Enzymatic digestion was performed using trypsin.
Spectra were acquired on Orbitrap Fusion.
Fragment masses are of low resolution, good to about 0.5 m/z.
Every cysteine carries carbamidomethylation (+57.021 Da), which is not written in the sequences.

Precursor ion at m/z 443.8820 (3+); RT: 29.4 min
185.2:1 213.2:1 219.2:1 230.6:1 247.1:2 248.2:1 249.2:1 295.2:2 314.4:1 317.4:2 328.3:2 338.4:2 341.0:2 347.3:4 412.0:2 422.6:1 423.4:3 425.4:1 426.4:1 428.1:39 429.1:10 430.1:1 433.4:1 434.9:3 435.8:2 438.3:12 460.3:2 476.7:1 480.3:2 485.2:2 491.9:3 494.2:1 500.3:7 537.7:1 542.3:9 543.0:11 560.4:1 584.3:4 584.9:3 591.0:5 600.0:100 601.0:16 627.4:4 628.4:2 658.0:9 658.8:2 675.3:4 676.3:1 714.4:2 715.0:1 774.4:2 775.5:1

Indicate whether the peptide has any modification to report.
No.

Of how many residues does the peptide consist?
Residues: 11.

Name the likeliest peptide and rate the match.
MDTHAFFYGLK
Probability correct: 99%
Lower-ranked matches: none in contention

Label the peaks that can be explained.
247.1 b2; 423.4 y7++; 438.3 p-H2O+++; 480.3 y4; 491.9 y8++; 542.3 y9++; 600.0 y10++; 627.4 y5; 628.4 y5 13C; 774.4 y6; 775.5 y6 13C

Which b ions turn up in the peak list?
b2.

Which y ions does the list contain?
y4, y5, y6, y7, y8, y9 and y10.

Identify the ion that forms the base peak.
Peak m/z 600.0 -> y10++: the last 10 residues (DTHAFFYGLK), charge 2+.

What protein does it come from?
Pyruvate carboxylase (PTZ04_14255, A0ABT5UR63), residues 995 to 1005 (other genes whose proteins hold it: 2).